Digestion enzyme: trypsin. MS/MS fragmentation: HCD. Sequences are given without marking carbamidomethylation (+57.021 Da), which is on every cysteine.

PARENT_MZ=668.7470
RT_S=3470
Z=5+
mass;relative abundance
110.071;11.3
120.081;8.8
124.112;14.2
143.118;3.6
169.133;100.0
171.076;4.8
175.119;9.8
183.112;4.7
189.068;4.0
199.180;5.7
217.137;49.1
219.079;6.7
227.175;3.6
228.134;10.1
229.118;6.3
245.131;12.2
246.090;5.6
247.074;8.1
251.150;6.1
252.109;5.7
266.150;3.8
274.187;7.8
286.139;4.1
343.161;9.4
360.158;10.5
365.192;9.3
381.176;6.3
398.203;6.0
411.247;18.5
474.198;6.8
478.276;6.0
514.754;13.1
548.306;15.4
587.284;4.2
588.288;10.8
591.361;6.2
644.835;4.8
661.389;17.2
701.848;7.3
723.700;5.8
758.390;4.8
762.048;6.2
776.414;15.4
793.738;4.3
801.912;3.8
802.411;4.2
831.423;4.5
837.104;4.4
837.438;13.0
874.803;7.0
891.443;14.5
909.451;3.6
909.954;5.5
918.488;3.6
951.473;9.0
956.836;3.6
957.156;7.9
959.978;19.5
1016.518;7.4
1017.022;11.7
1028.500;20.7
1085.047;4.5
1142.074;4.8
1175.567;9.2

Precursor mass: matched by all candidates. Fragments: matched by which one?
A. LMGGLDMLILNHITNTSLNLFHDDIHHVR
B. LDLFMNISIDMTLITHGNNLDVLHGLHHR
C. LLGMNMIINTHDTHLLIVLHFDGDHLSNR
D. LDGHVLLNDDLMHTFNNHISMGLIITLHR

LMGGLDMLILNHITNTSLNLFHDDIHHVR, option A.

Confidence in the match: 99%
Marked peaks: 217.137 = a2+ | 1028.500 = y8+ | 959.978 = y16++ | 411.247 = y3+ | 661.389 = y5+ | 548.306 = y4+ | 776.414 = y6+ | 891.443 = y7+ | 514.754 = y8++ | 245.131 = b2+ | 1017.022 = y17++ M+1 | 110.071 = H immonium | 588.288 = y9++ | 360.158 = int LDM | 228.134 = int LN | 175.119 = y1+ | 343.161 = int GGLD | 365.192 = int LNH | 1175.567 = y9+ | 951.473 = y16-NH3++ | 120.081 = F immonium | 247.074 = int DM | 274.187 = y2+ | 1016.518 = y17++ | 701.848 = y11++ | 874.803 = y22+++ | 219.079 = int DM-CO | 229.118 = int LD | 251.150 = int HI | 478.276 = int ILNH | 723.700 = y18+++ | 252.109 = int NH | 199.180 = int LI-CO | 246.090 = int MGG | 909.954 = y15++ M+1 | 758.390 = y12++ | 1142.074 = y19++ | 644.835 = y10++ | 1085.047 = y18++ | 837.104 = y21+++ | 802.411 = y13++ M+1 | 587.284 = b6+ | 286.139 = int GLD | 189.068 = int MG | 801.912 = y13++ | 227.175 = int LI | 909.451 = y15++ | 918.488 = y23+++